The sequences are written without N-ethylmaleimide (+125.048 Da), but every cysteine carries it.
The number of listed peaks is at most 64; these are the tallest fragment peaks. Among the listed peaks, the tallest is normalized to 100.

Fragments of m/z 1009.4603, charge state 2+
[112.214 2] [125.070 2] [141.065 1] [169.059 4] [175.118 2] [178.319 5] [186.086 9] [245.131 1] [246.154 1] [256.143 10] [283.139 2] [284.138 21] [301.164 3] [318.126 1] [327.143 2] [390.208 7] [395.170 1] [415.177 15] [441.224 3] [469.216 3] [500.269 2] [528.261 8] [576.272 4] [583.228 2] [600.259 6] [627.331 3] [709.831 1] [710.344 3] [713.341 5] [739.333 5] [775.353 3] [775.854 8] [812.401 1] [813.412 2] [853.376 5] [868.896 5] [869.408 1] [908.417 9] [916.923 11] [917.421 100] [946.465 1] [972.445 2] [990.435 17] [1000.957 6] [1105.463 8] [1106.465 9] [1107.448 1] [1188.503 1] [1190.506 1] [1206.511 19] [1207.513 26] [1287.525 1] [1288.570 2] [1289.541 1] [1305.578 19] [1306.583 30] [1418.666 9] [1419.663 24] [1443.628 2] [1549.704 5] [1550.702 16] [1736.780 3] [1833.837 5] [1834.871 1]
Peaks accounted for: 169.059: b2-17, 175.118: y1, 186.086: b2, 246.154: y2, 283.139: b3, 390.208: y4, 415.177: int(PWM), 441.224: a4, 469.216: b4, 528.261: int(PWMI), 576.272: y6, 583.228: b5-17, 600.259: b5, 627.331: int(PWMIV), 709.831: y13^2+, 713.341: b6, 739.333: y7, 775.353: y14^2+, 812.401: b7, 853.376: y8, 908.417: y16-17^2+, 916.923: y16^2+, 990.435: y9, 1000.957: precursor-17^2+, 1105.463: y10, 1106.465: y10 isotope, 1188.503: y11-18, 1206.511: y11, 1207.513: y11 isotope, 1305.578: y12, 1306.583: y12 isotope, 1418.666: y13, 1549.704: y14
Suggested sequence: GQPWMIVTDHNYGEGSAR [0.99]
Molecular formula: C87H128N26O28S; Mass error: -2.6 ppm; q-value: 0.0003; Precursor neutral mass: 2016.906 Da

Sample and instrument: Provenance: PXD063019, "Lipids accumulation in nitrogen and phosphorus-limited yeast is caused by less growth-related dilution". Species in the dataset: Yarrowia lipolytica and Rhodotorula toruloides. Experimental condition: strain: IFO0880; material: cells; method: label-free data-dependent acquisition, Orbitrap Fusion Lumos. Digestion was done with trypsin. Fragmentation mode: HCD.